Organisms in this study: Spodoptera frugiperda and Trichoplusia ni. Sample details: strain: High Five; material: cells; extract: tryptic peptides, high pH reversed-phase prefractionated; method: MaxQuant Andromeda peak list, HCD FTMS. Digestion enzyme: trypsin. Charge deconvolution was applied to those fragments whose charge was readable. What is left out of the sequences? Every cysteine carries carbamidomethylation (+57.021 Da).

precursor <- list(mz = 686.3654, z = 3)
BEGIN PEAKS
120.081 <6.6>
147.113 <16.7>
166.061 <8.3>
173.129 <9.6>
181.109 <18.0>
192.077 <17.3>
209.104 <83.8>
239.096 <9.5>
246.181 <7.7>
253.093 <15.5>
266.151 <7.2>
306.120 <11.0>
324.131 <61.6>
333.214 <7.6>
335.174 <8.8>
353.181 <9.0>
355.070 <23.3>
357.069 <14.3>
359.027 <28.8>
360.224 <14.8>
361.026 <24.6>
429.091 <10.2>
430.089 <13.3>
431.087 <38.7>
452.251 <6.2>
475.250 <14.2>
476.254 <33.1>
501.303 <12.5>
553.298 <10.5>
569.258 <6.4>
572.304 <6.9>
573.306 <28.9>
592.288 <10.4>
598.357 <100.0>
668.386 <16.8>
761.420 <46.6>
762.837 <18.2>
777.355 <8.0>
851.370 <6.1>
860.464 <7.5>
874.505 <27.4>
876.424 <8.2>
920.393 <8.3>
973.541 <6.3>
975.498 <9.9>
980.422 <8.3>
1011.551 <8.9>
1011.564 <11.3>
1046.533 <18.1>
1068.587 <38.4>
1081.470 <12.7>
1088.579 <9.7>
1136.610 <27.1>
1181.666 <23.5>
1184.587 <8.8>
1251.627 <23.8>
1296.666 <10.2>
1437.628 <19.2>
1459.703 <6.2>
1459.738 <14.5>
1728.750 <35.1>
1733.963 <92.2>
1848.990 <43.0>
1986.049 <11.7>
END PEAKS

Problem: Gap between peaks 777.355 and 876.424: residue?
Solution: The difference is 99.069, which corresponds to valine (V), residue mass 99.068.

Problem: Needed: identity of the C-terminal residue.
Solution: Lysine (K).

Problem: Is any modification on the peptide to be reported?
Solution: No modification to report.

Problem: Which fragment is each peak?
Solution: y(1) +K 147.113, y(2) +V 246.181, y(3) +S 333.214, y(5) +PA 501.303, y(6) +P 598.357, y(7) +Y 761.420, y(8) +L 874.505, y(9) +H 1011.564, y(10) +G 1068.587, y(11) +L 1181.666, y(16) 1733.963, y(17) +D 1848.990, y(18) +H 1986.049, b(2) +AH 209.104, b(3) +D 324.131, b(7) 777.355, b(8) +V 876.424, b(10) +LG 1046.533, b(12) +HL 1296.666, b(13) +Y 1459.738, b(3)-18 306.120, a(2) 181.109, HD internal 253.093, PPA internal 266.151, PPAS internal 353.181, PPASV internal 452.251, PLENV internal 553.298

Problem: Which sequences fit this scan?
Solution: AHDPLENVLGHLYPPASVK [confident, 99%]

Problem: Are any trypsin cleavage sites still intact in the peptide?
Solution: It has none.

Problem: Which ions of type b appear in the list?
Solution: b2, b3, b7, b8, b10, b12 and b13.

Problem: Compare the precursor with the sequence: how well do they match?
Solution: We calculate m/z 686.3653, so the error is +0.1 ppm.

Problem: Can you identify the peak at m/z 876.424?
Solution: At m/z 876.424 the ion is b(8), which denotes the first 8 residues (AHDPLENV), charge 1+.